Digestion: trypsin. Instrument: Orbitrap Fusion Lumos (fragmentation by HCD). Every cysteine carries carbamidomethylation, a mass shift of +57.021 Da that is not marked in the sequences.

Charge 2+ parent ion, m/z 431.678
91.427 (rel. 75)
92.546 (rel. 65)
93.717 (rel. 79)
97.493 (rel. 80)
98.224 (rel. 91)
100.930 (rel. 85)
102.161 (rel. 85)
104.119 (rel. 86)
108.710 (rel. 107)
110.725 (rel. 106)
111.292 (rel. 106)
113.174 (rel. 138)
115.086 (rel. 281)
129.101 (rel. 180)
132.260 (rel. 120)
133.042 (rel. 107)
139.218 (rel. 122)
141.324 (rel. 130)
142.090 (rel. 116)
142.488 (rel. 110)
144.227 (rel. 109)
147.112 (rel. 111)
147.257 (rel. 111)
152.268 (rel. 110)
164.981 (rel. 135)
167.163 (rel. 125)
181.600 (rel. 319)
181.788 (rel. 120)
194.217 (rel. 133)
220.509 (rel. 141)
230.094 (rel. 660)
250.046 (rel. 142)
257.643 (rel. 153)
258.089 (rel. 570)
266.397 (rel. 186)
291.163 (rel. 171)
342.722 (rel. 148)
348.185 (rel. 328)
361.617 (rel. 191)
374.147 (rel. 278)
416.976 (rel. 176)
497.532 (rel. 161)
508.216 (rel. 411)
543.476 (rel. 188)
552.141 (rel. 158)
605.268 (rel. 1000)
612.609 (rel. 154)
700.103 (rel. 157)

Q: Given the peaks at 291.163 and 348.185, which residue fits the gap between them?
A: It works out to 57.022, which fits glycine (G) (residue mass 57.021).

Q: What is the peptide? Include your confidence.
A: PCPCGSGK [0.98]

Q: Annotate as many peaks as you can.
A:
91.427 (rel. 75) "?"
92.546 (rel. 65) "?"
93.717 (rel. 79) "?"
97.493 (rel. 80) "?"
98.224 (rel. 91) "?"
100.930 (rel. 85) "?"
102.161 (rel. 85) "?"
104.119 (rel. 86) "?"
108.710 (rel. 107) "?"
110.725 (rel. 106) "?"
111.292 (rel. 106) "?"
113.174 (rel. 138) "?"
115.086 (rel. 281) "?"
129.101 (rel. 180) "y1-18"
132.260 (rel. 120) "?"
133.042 (rel. 107) "imm. C(cam)"
139.218 (rel. 122) "?"
141.324 (rel. 130) "?"
142.090 (rel. 116) "?"
142.488 (rel. 110) "?"
144.227 (rel. 109) "?"
147.112 (rel. 111) "y1"
147.257 (rel. 111) "?"
152.268 (rel. 110) "?"
164.981 (rel. 135) "?"
167.163 (rel. 125) "?"
181.600 (rel. 319) "?"
181.788 (rel. 120) "?"
194.217 (rel. 133) "?"
220.509 (rel. 141) "?"
230.094 (rel. 660) "a2"
250.046 (rel. 142) "?"
257.643 (rel. 153) "?"
258.089 (rel. 570) "b2"
266.397 (rel. 186) "?"
291.163 (rel. 171) "y3"
342.722 (rel. 148) "?"
348.185 (rel. 328) "y4"
361.617 (rel. 191) "?"
374.147 (rel. 278) "y7-18^2"
416.976 (rel. 176) "?"
497.532 (rel. 161) "?"
508.216 (rel. 411) "y5"
543.476 (rel. 188) "?"
552.141 (rel. 158) "?"
605.268 (rel. 1000) "y6"
612.609 (rel. 154) "?"
700.103 (rel. 157) "?"

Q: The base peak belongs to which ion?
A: Ion y6 is the peak at m/z 605.268: the last 6 residues (PCGSGK), charge 1+.

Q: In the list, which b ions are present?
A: b2.